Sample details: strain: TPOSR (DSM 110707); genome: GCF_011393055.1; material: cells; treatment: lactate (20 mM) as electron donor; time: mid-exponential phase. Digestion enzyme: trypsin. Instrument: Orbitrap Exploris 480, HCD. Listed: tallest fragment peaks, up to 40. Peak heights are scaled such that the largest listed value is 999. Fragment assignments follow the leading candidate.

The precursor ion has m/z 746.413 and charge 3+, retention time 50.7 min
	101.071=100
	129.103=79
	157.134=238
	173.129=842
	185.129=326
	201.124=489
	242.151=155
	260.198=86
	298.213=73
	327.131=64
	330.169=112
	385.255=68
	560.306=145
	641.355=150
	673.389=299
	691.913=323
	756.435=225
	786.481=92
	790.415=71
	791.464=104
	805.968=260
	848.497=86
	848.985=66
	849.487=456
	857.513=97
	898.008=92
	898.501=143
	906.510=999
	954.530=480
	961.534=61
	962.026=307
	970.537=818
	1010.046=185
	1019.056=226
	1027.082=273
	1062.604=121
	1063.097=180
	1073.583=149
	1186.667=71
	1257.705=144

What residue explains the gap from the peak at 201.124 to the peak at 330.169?
The gap equals 129.045 and corresponds to glutamate (E), which has a residue mass of 129.043.

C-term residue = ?
Lysine, symbol K.

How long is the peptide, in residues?
A total of 21 residues.

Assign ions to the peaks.
260.198 y_2, 560.306 y_5, 673.389 y_6, 786.481 y_7, 857.513 y_8, 1073.583 y_10, 1186.667 y_11, 1257.705 y_12, 791.464 y_15^2, 848.497 y_16^2, 954.530 y_18^2, 1019.056 y_19^2, 201.124 b_2, 330.169 b_3, 129.103 y_1-18, 1010.046 y_19-18^2, 173.129 a_2, 298.213 int(AIL), 327.131 int(PDN)

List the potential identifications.
1. TVEPDNPVKALTDAILNGELK (good)